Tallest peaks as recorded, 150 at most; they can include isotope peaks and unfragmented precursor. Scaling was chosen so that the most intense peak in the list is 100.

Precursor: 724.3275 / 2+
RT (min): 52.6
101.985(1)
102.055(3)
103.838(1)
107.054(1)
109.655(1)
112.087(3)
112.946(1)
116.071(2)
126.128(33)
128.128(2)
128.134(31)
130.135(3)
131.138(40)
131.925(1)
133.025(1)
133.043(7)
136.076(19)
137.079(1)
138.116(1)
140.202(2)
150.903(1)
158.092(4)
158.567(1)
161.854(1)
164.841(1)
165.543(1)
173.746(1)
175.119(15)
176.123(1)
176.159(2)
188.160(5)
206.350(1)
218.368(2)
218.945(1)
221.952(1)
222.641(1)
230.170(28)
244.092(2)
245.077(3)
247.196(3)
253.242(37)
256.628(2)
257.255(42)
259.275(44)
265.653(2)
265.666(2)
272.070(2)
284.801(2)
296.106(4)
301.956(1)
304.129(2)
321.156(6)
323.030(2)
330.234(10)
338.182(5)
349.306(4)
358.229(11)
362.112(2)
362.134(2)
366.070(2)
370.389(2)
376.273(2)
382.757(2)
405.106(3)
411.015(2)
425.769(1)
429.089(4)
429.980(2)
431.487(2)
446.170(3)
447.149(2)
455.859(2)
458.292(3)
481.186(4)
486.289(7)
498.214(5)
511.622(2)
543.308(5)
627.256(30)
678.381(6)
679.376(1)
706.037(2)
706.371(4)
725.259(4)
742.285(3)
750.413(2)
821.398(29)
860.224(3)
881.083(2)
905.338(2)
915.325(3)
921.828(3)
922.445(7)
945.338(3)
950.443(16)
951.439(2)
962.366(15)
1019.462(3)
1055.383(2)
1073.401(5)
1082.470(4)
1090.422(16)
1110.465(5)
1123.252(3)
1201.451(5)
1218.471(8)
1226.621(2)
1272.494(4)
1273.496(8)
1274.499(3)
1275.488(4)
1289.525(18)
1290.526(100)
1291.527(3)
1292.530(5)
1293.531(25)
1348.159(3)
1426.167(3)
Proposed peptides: {"[TMT6plex]-QQGYDEC[Carbamidomethyl]YR": "almost certain, 99%"}
PTMs: a TMT 6/10/11-plex tag on the N-terminus and carbamidomethylation on C7; Elemental formula: C58[13C]4H91N16[15N]O21S; Calculated mass: 1446.6401 Da; Mass error: +0.3 ppm; Explained intensity: 47%; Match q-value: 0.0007; Source protein: Splicing factor, arginine/serine-rich 7 (MGAL_10B021270, A0A8B6FVC3); Location: 91-99; Precursor neutral mass: 1446.640 Da
Identified fragments: reporter ion 131.138, reporter ion 126.128, reporter ion 128.134, y4 627.256, b5 821.398, intact tag 230.170, imm. Y 136.076, b6 950.443, y8 1090.422, y7 962.366, y1 175.119, b1 358.229, a1 330.234, b2 486.289, imm. C(cam) 133.043, a6 922.445, y2-NH3 321.156, a4 678.381, y3 498.214, y2 338.182, b3 543.308, y8-NH3 1073.401, b7 1110.465, y3-NH3 481.186, y1-NH3 158.092, b4 706.371, y5 742.285, imm. R-NH3 112.087, imm. E 102.055, a2 458.292, reporter ion 130.135, y7-NH3 945.338, DEC[Carbamidomethyl] internal 405.106, y6 905.338, reporter ion 128.128, b6 isotope 951.439, imm. Y isotope 137.079, y1 isotope 176.123

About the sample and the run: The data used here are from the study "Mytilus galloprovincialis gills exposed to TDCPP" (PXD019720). The sample comes from Mytilus galloprovincialis. The digesting enzyme was trypsin. MS used: LTQ Orbitrap Elite.